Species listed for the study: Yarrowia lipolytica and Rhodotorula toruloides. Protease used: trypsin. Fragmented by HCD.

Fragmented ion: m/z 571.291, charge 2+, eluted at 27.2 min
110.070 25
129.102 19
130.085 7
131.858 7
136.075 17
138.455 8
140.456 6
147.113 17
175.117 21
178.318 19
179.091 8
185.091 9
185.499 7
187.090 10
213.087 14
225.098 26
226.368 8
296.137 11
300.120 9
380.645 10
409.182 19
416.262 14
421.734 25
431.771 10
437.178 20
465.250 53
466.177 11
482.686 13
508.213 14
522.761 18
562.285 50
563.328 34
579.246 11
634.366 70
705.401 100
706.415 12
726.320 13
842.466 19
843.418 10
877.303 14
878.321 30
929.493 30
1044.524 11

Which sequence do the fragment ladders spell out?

Precursor m/z 571.291 at 2+ works out to 1140.567 Da neutral mass.

y ladder as read from the C-terminus, with water plus a proton (19.018) as the base:
y1 175.117: +156.099 = R
y(n) 416.262: +241.145 = tentatively L/I + Q, order unknown
y(n) 563.328: +147.066 = F
y(n) 634.366: +71.038 = A
y(n) 705.401: +71.035 = A
y(n) 842.466: +137.065 = H
y(n) 929.493: +87.027 = S
y(n) 1044.524: +115.031 = D
Step from the final y ion to the whole peptide (MH+): 97.05 = P

b ions: N-terminus first, starting mass one proton (1.007):
b2 213.087: +212.080 = tentatively D + P, order unknown
b3 300.120: +87.033 = S
b4 437.178: +137.058 = H
b5 508.213: +71.035 = A
b6 579.246: +71.033 = A
b7 726.320: +147.074 = F

Partial sequence: PDSHAAF[241.145]R.

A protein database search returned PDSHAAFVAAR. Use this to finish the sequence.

241.145: VAA, 241.143 by calculation
Calculated mass 1140.568 Da; observed 1140.567 Da.

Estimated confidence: 0.99
Peak identities: 110.07 (Imm-H), 175.12 (y1), 185.09 (a2), 213.09 (b2), 225.10 (internal-SH), 296.14 (internal-SHA), 300.12 (b3), 409.18 (a4), 416.26 (y4), 421.73 (y8(2+)), 437.18 (b4), 465.25 (y9(2+)), 508.21 (b5), 522.76 (y10(2+)), 562.29 (p-H2O(2+)), 563.33 (y5), 579.25 (b6), 634.37 (y6), 705.40 (y7), 726.32 (b7), 842.47 (y8), 929.49 (y9), 1044.52 (y10)